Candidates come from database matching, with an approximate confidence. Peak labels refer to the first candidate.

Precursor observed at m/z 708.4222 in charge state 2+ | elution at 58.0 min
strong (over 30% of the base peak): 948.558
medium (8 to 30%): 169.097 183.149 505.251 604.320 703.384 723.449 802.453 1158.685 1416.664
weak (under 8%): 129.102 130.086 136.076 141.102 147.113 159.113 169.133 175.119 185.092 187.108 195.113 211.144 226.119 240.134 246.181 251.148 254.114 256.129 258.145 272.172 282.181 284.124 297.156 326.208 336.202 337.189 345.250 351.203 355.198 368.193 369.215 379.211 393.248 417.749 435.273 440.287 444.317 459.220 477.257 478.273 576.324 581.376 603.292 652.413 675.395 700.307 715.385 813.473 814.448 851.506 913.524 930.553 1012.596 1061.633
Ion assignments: y1 = 147.113, y2 = 246.181, y3 = 345.250, y4 = 444.317, y5 = 581.376, y6 = 652.413, y7 = 723.449, y8 = 851.506, y9 = 948.558, b2 = 187.108, b3 = 258.145, b4 = 355.198, y1-H2O = 129.102, y1-NH3 = 130.086, y8-NH3++ = 417.749, b2-H2O = 169.097, b3-H2O = 240.134, b4-H2O = 337.189, a2 = 159.113, int PI-CO = 183.149, int PI = 211.144, int PQ = 226.119, int SAP = 256.129, int API = 282.181, int PQA = 297.156, int HVV = 336.202, int PQAA = 368.193, int SAPI = 369.215, int AAHV = 379.211, int HVVV = 435.273, int PQAAH = 505.251, int PQAAHV = 604.320
First choice: VSAPIPQAAHVVVK (confident)
Formula: C65H110N18O17 | Theoretical neutral mass: 1414.8296 Da | Precursor mass error: +0.2 ppm | Share of listed intensity explained: 67% | Cleavages seen: 12 of 13 | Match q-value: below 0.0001 | Residues whose order the peaks leave open: V1-S2

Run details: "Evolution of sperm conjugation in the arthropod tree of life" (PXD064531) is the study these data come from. Peptides were generated by digestion with trypsin. The spectra were recorded on Orbitrap Fusion Lumos.